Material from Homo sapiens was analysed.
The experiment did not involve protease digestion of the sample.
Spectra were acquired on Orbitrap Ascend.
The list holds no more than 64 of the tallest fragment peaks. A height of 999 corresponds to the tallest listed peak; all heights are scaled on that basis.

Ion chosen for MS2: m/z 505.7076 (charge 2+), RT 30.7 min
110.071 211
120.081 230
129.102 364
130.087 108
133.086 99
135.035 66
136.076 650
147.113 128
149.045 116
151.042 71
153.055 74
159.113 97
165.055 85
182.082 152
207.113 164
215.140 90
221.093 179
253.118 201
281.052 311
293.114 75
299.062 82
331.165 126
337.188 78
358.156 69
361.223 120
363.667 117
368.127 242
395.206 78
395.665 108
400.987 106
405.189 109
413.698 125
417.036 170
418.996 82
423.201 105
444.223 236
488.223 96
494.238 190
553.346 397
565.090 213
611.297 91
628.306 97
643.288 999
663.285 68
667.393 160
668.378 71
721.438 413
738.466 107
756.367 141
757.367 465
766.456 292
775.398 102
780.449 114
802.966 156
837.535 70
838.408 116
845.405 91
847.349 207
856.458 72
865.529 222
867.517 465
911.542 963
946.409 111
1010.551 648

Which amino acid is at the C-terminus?
M, methionine.

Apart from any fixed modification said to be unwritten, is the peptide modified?
Yes. Modification(s): oxidation on M3.

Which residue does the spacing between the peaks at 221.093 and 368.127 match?
Difference 147.034, in line with methionine (M) with oxidation (residue mass 147.035).

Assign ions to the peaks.
- 110.071: immonium H
- 136.076: immonium Y
- 221.093: b2
- 358.156: y3
- 368.127: b3
- 395.665: b7^2
- 423.201: PSTH internal
- 494.238: PSTHA internal
- 643.288: y6
- 847.349: y8

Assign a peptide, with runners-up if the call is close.
YGM[Oxidation]PSTHAM (0.99)
Probably mixed in: RTVPVGGVVK/2 at m/z 506.32, with y1 147.113, b5 553.346, b7 667.393, b8 766.456, b9 865.529